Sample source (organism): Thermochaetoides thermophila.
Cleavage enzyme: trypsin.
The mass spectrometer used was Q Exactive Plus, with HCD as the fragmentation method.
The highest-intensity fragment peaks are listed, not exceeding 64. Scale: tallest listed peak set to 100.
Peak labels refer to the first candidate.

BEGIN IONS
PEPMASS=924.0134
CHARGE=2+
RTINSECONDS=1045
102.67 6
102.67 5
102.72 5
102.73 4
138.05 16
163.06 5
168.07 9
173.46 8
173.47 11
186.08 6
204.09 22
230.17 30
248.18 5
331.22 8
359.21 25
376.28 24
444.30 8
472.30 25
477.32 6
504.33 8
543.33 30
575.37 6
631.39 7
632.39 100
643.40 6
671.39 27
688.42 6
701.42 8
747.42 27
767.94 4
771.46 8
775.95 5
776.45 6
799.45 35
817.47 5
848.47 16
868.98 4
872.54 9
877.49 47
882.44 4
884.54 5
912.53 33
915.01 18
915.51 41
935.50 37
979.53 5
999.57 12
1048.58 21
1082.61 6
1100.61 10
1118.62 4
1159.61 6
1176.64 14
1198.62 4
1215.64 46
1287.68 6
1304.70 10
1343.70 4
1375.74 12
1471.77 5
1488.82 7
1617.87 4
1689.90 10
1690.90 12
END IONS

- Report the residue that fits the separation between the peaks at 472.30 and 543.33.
  For a gap of 71.03, the match is alanine (A), with residue mass 71.04.

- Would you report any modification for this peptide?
  Yes. To report: a TMT 6/10/11-plex tag on the N-terminus, deamidation on N9 and a TMT 6/10/11-plex tag on K13.

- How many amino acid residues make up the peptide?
  13 residues long.

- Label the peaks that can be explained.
  230.17 whole tag, 331.22 a1, 359.21 b1, 376.28 y1, 444.30 a2, 472.30 b2, 504.33 y2, 543.33 b3, 575.37 y3, 632.39 y4, 643.40 a4, 671.39 b4, 747.42 y5, 771.46 a5, 799.45 b5, 848.47 y6, 884.54 a6, 912.53 b6, 915.01 parent-18^2, 915.51 parent-17^2, 935.50 y7, 999.57 b7, 1048.58 y8, 1082.61 b8-18, 1100.61 b8, 1159.61 y9-17, 1176.64 y9, 1198.62 b9-17, 1215.64 b9, 1287.68 y10-17, 1304.70 y10, 1343.70 b11, 1375.74 y11, 1471.77 b12, 1488.82 y12

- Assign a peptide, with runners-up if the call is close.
  - [TMT6plex]-ELAQQLSTN[Deamidated]GAQK[TMT6plex]	0.99

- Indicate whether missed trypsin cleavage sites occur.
  No missed sites.

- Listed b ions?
  b1, b2, b3, b4, b5, b6, b7, b8, b9, b11 and b12.